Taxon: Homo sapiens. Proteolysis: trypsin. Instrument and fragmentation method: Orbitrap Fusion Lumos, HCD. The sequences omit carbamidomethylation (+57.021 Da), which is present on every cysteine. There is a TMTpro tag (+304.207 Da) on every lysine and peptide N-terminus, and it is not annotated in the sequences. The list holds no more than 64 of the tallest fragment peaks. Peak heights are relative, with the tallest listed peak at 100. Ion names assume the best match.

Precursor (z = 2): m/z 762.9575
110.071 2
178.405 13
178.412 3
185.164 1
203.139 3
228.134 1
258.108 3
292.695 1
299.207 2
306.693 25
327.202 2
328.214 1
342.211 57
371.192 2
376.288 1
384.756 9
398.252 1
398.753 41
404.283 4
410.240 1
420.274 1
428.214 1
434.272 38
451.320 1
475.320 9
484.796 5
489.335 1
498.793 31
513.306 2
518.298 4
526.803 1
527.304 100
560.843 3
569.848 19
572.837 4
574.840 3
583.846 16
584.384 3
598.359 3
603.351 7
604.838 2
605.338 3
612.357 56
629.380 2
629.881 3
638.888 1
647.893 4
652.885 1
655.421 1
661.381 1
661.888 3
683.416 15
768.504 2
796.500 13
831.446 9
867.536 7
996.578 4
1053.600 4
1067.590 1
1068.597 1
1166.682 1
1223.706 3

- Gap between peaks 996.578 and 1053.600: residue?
  Taking the difference yields 57.022, in agreement with glycine (G), residue mass 57.021.

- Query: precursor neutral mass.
  Subtract 1.00728 from the m/z and multiply the result by 2: 1523.900 Da.

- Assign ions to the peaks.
  203.14 y(2) +IA | 404.28 b(1) +V | 475.32 b(2) +A | 683.42 b(4) +HA | 796.50 b(5) +L | 867.54 b(6) +A | 434.27 b(6)++ | 996.58 b(7) +E | 498.79 b(7)++ | 1053.60 b(8) +G | 527.30 b(8)++ | 1166.68 b(9) +L | 583.85 b(9)++ | 1223.71 b(10) +G | 612.36 b(10)++ | 661.89 b(11)++ +V | 518.30 b(8)-H2O++ | 574.84 b(9)-H2O++ | 603.35 b(10)-H2O++ | 652.89 b(11)-H2O++ | 376.29 a(1) | 584.38 a(3) | 655.42 a(4) | 768.50 a(5) | 228.13 internal GLG | 258.11 internal AEG | 327.20 internal GLGV | 371.19 internal LAEG | 110.07 imm H

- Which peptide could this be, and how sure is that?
  VAHALAEGLGVIA, probability 0.99

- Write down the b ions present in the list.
  b1, b2, b4, b5, b6, b7, b8, b9, b10 and b11.